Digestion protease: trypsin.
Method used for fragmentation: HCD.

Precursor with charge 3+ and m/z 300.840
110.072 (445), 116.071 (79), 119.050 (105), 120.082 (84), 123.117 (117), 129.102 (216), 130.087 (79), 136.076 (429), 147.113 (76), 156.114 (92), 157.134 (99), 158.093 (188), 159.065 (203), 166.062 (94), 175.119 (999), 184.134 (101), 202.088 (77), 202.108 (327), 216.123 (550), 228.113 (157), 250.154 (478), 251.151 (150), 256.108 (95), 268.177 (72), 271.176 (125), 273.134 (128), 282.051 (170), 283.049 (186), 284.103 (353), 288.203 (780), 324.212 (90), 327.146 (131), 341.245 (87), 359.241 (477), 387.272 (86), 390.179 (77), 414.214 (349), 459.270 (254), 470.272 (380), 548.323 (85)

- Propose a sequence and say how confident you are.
  YHLQALR (prob. 95%)

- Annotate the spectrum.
  - y1, 175.119
- y2, 288.203
- y3, 359.241
- immonium H, 110.072
- immonium Y, 136.076
- y4-NH3, 470.272
- b3, 414.214
- y1-NH3, 158.093
- int HL, 251.151
- a2, 273.134
- y2-NH3, 271.176

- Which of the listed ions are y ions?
  y1, y2 and y3.

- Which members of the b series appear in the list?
  b3.